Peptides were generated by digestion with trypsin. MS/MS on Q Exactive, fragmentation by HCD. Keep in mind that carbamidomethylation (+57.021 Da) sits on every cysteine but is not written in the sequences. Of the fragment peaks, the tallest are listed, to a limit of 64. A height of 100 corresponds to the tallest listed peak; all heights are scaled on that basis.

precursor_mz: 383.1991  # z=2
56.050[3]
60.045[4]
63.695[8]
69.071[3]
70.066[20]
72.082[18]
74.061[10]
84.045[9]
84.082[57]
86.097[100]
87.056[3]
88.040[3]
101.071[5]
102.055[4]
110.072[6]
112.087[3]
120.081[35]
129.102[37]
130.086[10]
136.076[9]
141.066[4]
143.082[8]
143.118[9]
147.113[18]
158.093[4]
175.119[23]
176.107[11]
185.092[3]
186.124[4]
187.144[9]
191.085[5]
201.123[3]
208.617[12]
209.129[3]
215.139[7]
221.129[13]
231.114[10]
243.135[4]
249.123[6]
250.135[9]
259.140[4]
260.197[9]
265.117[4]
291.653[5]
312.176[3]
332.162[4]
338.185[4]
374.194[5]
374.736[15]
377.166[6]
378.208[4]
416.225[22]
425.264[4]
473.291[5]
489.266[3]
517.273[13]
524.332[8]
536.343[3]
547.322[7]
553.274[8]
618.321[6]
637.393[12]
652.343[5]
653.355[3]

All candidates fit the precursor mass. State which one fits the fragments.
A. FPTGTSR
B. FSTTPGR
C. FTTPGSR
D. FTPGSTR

The answer is C, FTTPGSR. The matched b and y ions number 2 for A, 2 for B, 7 for C and 5 for D.

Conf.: probable, 90%
Peak identities: 120.081 = Imm-F; 175.119 = y1; 416.225 = y4; 70.066 = Imm-P; 517.273 = y5; 221.129 = a2; 208.617 = y4^2; 74.061 = Imm-T; 231.114 = b2-18; 250.135 = y5-18^2; 618.321 = y6; 249.123 = b2; 374.194 = precursor-18^2; 332.162 = b3-18; 259.140 = y5^2; 60.045 = Imm-S; 158.093 = y1-17; 112.087 = Imm-R-17